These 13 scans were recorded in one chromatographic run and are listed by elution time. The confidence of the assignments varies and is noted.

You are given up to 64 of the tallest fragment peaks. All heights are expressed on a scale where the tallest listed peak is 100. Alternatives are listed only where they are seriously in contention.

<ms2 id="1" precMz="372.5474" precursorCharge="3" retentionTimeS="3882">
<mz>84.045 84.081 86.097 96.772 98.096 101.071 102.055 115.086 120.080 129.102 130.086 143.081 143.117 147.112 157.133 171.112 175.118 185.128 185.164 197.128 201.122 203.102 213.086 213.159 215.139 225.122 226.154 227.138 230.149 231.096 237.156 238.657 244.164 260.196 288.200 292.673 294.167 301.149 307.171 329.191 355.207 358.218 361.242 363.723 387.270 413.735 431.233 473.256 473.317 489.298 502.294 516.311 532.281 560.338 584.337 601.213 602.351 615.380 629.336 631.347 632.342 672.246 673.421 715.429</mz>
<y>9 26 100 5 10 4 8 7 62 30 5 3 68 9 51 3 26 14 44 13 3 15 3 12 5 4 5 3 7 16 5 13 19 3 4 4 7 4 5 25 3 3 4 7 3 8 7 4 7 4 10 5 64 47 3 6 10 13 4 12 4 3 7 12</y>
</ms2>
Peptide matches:
1. (cam)-LTELETKPK [0.40]
2. LTE(cam)LETKPK [0.30]
3. none of these [0.30]
Same sequence; the site is what is uncertain.
Peak assignments, taking the likeliest candidate:
Imm-L/I	86.097
a1	143.117
y1-H2O	129.102
Imm-K-NH3	84.081
y2	244.164
y6	715.429
y5	602.351
y1	147.112
Imm-E-H2O	84.045
Imm-E	102.055
y7-H2O++	413.735
y2-H2O	226.154
y1-NH3	130.086
y4++	237.156
y5-H2O++	292.673
b1	171.112
y5-H2O	584.337
y2-NH3	227.138
y6++	358.218

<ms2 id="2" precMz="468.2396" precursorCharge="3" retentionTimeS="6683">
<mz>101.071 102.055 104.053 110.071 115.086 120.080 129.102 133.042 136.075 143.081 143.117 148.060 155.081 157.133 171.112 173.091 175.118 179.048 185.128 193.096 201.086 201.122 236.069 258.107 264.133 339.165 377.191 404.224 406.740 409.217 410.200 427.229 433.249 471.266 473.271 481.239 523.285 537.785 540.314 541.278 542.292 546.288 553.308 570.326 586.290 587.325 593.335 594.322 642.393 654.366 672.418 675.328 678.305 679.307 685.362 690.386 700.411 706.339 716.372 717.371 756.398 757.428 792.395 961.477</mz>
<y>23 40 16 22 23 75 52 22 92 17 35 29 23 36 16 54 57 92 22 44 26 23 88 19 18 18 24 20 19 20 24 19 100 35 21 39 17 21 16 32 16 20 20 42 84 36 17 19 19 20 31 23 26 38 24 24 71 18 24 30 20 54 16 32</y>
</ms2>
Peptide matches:
1. AEGAIGSYIHTGAR [0.99]
Peak assignments:
Imm-Y	136.075
y1	175.118
a2	173.091
Imm-E	102.055
y9++	481.239
y9	961.477
y5	541.278
b2	201.086
Imm-H	110.071
y10++	537.785
y7++	409.217
y4	404.224
y6	654.366
b3	258.107

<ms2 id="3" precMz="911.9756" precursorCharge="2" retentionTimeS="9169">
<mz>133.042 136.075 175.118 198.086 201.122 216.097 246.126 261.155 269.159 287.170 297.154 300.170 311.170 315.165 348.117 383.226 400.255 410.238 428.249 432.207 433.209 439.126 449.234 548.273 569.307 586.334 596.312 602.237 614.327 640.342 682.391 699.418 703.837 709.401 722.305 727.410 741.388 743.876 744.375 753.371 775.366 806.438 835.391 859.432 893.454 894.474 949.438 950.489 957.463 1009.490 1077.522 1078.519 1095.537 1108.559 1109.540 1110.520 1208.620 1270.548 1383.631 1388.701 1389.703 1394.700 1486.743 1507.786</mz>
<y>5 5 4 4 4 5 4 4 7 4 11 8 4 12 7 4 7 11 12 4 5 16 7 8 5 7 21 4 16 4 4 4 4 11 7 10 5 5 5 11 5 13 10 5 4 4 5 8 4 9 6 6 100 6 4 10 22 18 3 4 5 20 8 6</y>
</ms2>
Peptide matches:
1. GGTLLWVPQETHEINK via the M+1 peak [0.85]
2. none of these [0.15]
Peak assignments:
y9	1095.537
b7-H2O	709.401
b7	727.410
y9++	548.273
internal PQETHE	722.305
y9-NH3	1078.519
y9-H2O	1077.522
b3	216.097
y6	741.388
b3-H2O	198.086
y5	640.342
a7	699.418
b4-H2O	311.170
y2	261.155

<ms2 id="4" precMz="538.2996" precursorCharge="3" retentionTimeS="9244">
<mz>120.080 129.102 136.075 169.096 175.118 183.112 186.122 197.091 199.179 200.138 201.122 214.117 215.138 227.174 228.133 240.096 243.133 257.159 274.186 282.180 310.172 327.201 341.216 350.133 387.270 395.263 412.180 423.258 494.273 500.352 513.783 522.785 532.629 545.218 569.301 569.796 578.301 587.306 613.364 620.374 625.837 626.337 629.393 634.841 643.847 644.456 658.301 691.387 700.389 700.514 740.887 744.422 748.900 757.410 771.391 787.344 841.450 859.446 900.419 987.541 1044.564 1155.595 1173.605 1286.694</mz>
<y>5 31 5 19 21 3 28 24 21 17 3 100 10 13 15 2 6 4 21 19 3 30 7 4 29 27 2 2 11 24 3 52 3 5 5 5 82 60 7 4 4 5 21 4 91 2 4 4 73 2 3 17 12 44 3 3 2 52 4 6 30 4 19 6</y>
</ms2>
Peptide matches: not identified

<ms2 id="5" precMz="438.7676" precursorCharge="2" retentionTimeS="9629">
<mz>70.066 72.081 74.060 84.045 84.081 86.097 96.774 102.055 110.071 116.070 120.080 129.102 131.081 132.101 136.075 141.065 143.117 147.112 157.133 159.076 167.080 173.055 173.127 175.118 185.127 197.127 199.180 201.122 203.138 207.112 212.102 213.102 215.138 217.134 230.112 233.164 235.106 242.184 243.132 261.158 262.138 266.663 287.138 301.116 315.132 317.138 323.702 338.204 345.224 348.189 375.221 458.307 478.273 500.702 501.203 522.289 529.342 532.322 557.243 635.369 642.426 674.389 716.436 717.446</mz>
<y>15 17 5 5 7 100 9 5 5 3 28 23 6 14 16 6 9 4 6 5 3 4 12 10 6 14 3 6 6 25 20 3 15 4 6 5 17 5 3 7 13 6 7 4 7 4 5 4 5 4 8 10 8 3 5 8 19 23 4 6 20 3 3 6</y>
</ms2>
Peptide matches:
1. AYLALLGR [0.98]
Peak assignments:
Imm-L/I	86.097
a2	207.112
y6	642.426
y5	529.342
b2	235.106
Imm-Y	136.075
y4	458.307
y1	175.118
y3	345.224
b3	348.189

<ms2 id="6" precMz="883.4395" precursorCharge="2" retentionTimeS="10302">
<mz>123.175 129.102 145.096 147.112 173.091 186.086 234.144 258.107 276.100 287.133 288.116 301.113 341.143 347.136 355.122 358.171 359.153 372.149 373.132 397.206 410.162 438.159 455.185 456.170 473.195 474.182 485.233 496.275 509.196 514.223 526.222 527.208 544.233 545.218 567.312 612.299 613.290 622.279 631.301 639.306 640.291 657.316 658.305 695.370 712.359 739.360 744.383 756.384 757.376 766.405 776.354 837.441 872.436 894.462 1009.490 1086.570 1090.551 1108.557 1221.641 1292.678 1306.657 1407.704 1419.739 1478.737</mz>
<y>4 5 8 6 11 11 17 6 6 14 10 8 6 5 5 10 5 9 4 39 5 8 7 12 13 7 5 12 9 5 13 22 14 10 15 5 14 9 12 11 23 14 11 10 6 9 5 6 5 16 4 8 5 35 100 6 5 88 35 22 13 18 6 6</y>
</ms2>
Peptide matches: unidentified

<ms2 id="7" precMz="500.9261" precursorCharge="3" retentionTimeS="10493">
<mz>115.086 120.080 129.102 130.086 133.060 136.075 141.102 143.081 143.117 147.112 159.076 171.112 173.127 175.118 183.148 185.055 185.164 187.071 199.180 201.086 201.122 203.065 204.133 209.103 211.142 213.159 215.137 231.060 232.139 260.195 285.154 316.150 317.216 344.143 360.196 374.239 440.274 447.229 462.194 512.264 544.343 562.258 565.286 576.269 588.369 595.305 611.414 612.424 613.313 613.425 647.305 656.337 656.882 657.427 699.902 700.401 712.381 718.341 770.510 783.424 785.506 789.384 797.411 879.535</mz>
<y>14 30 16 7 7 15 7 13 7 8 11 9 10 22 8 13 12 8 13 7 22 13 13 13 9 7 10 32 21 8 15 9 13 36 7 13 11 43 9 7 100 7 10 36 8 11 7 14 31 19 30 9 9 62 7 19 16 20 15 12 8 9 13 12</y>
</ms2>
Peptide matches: no reliable match

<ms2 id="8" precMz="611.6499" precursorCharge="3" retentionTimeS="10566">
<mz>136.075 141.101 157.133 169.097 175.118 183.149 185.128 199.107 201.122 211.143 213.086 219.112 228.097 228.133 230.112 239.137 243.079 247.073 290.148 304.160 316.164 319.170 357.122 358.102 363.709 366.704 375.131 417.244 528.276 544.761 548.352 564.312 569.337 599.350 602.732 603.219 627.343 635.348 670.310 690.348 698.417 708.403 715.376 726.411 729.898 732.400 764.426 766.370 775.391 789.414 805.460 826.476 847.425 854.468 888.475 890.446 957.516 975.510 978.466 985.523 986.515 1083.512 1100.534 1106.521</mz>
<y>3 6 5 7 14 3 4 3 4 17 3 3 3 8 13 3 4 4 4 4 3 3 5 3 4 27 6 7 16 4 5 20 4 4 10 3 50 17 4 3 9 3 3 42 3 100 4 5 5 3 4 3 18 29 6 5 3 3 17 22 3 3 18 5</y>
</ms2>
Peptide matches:
1. ERLQ(deam)VVQMDPAFLER via the M+1 peak [0.90]
Peak assignments:
y6	732.400
b5	627.343
b6	726.411
b7	854.468
y6++	366.704
y4	564.312
y7	847.425
b9	1100.534
y8	978.466
y5	635.348
b4	528.276
y1	175.118
a6	698.417
internal VQ	228.133
y3	417.244
internal PA	169.097
internal QMD	375.131
internal PA-CO	141.101
y9	1106.521
y9-H2O++	544.761
a5	599.350
internal MD	247.073
b6++	363.709
y2	304.160
b6-H2O	708.403
internal DP	213.086
internal PAF	316.164
internal AF	219.112
y6-NH3	715.376
a7	826.476
b9-NH3	1083.512

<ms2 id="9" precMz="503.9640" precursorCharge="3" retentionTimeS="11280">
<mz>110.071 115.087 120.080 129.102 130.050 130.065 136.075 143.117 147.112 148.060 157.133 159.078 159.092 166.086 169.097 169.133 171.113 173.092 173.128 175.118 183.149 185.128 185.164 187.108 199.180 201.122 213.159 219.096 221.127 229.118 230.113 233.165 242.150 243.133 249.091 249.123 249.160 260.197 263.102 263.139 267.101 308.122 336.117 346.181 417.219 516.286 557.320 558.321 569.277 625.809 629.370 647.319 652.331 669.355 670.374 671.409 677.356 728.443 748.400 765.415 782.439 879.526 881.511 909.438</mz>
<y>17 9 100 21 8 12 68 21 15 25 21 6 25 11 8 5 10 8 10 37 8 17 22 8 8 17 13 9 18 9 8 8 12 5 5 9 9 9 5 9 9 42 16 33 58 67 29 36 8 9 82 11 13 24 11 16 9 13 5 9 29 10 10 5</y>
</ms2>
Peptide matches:
1. LQ(deam)QLANLVIVAGNR [0.65]
2. LQQ(deam)LANLVIVAGNR [0.20]
3. LQQLAN(deam)LVIVAGNR [0.15]
Same sequence; the site is what is uncertain.
Peak assignments, taking the likeliest candidate:
y6	629.370
y5	516.286
y4	417.219
y1	175.118
y3	346.181
b7	782.439
b6	669.355
b6-NH3	652.331
y7	728.443
b8	881.511
b7-NH3	765.415
b2	243.133

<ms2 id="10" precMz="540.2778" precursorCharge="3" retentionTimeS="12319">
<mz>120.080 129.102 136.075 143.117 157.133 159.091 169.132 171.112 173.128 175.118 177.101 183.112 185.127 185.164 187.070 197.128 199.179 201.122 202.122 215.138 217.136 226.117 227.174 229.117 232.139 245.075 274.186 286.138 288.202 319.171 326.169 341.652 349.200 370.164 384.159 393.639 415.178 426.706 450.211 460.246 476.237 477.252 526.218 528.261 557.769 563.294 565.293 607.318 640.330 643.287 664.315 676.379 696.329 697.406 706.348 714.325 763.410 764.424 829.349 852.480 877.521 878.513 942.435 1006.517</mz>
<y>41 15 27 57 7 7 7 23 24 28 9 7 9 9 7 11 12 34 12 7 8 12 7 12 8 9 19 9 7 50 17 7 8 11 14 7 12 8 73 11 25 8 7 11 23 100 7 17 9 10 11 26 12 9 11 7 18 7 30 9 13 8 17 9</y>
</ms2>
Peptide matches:
1. VADELEADLIVMGSR via the M+1 peak [0.95]
Peak assignments:
y4	450.211
a2	143.117
y3	319.171
y1	175.118
b2	171.112
b4	415.178
b5	528.261
b3	286.138

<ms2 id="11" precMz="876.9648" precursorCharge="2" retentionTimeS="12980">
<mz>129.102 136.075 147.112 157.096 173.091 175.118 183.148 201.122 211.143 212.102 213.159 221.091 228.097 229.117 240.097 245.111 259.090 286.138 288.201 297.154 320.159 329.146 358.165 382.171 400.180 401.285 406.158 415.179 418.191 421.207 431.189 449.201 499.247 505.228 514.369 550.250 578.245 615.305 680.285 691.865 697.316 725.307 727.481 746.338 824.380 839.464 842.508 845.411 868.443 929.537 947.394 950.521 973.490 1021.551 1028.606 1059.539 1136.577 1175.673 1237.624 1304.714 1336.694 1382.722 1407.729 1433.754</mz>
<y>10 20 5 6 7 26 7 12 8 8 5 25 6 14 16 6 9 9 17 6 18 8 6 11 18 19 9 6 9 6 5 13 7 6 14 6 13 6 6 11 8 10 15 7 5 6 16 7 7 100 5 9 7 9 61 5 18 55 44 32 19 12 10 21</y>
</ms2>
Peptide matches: no peptide assigned

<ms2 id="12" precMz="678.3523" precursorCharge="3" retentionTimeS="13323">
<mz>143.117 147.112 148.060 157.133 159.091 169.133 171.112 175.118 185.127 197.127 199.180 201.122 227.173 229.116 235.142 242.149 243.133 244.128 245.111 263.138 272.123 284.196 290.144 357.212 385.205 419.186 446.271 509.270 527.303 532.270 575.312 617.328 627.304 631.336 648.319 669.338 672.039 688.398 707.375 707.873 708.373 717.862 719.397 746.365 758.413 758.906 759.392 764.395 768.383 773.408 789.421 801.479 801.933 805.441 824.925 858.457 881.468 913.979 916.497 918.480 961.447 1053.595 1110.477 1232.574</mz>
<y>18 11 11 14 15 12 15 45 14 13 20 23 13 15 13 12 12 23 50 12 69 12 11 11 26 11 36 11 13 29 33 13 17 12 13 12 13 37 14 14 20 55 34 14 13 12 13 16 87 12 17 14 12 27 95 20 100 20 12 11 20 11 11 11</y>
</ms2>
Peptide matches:
1. DGVLITPGVDQDILEGITR with a sodium ion in place of a proton (+21.982 Da); the site is not settled [0.90]
Peak assignments:
y16++	881.468
y15++	824.925
y14++	768.383
b3	272.123
y13++	717.862
y1	175.118
y6	688.398
y4	446.271
y5	575.312
b4	385.205
internal DI-CO	201.122
a3	244.128
internal LI-CO	199.180
internal GI-CO	143.117
internal DI	229.116
internal GI	171.112
y7	801.479
internal LI	227.173
y12++	669.338
internal LE	243.133
y8	916.497
a4	357.212
b12	1232.574

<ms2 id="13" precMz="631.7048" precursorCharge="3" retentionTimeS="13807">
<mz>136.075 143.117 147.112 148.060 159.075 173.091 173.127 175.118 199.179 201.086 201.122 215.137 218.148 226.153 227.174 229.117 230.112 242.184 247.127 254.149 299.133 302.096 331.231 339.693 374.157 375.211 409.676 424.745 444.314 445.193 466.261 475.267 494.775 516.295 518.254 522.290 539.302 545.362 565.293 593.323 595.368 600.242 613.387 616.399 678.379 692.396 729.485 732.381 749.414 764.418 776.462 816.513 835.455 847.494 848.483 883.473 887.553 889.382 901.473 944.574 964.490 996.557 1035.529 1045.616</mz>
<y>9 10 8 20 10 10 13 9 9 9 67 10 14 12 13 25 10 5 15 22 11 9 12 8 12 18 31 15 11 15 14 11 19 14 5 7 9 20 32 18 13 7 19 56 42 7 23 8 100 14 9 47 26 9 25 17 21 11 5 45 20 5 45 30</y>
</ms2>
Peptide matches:
1. (cam)-VPPDVLAVTGASLATLLAK [0.55]
2. none of these [0.45]
Peak assignments:
b7	749.414
y2-NH3	201.122
y6	616.399
y8	816.513
y10	944.574
b6	678.379
b5	565.293
y11	1045.616
b8	848.483
y7	729.485
b2	254.149
y9	887.553
y5	545.362
internal PPDVLA	593.323
y2	218.148
internal LL	227.174
a2	226.153
y3	331.231
y4	444.314
internal TG	159.075
internal TGA	230.112
internal AT	173.091
internal TL	215.137
internal LL-CO	199.179
y1	147.112
internal PPDVL	522.290

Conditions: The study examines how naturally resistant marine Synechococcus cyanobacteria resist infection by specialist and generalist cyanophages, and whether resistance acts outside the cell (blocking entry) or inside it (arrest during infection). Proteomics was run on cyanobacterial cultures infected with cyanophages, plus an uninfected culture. Protein digestion was performed with trypsin. Fragment spectra were generated by HCD and measured on Q Exactive.